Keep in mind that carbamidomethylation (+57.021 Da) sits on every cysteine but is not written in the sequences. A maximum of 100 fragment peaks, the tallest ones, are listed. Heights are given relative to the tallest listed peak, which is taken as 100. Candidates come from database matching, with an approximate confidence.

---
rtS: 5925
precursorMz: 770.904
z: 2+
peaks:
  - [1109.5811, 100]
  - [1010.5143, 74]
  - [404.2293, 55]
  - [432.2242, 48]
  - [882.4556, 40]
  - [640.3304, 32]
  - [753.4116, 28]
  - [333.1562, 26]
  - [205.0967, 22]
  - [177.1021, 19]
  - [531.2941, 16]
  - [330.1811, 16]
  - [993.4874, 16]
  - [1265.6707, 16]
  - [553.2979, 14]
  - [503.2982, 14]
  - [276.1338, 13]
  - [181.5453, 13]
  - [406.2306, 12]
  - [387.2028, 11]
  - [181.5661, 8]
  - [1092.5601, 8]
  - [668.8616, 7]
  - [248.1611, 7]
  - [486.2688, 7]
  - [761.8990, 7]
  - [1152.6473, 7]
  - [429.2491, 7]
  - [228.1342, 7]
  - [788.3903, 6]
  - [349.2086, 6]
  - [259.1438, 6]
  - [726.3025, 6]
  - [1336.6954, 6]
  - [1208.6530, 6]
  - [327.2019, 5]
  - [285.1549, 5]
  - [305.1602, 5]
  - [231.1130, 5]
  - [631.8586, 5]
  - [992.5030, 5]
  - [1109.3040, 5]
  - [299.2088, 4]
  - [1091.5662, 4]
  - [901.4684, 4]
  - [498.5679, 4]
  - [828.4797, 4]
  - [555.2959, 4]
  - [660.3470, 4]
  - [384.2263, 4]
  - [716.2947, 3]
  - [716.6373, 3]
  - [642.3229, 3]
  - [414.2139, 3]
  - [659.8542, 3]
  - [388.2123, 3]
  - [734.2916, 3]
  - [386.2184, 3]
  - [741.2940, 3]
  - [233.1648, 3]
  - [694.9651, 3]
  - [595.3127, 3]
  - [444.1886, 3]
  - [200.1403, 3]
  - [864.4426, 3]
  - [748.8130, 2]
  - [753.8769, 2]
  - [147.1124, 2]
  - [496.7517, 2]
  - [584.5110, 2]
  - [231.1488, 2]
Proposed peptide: GFAGVVQEISFGTTK
ID confidence: very strong, 99%
Close rivals: none close
Elemental formula: C70H109N17O22
Theoretical neutral mass: 1539.7933 Da
Bond coverage: 13 of 14
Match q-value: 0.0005
Protein match: T-complex protein 1 subunit epsilon (Cct5, P80316)
Position in protein: 354-368
Species: Mus musculus
Precursor neutral mass: 1539.793 Da
Cleavage: one end was not made by the enzyme
Residues the ladder does not order: G1-F2
Annotation:
ion	m/z
y1	147.1124
a2	177.1021
internal VQ-CO	200.1403
b2	205.0967
internal VQ	228.1342
y2	248.1611
b3	276.1338
a4	305.1602
internal VVQ	327.2019
b4	333.1562
y3	349.2086
internal GVVQ	384.2263
a5	404.2293
y4	406.2306
b5-H2O	414.2139
b5	432.2242
y9-H2O++	496.7517
a6	503.2982
b6	531.2941
y5	553.2979
y10++	555.2959
y6	640.3304
b7-NH3	642.3229
y13-H2O++	659.8542
y13-NH3++	660.3470
y13++	668.8616
y7	753.4116
p-H2O++	761.8990
b8	788.3903
y8-H2O	864.4426
y8	882.4556
b9	901.4684
y9-H2O	992.5030
y9-NH3	993.4874
y9	1010.5143
y10-H2O	1091.5662
y10-NH3	1092.5601
y10	1109.5811
y11	1208.6530
y12	1265.6707
y13	1336.6954

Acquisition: Sample: Mus musculus. Proteolysis was carried out with trypsin. Spectra were acquired by HCD fragmentation; the instrument was LTQ Orbitrap Elite.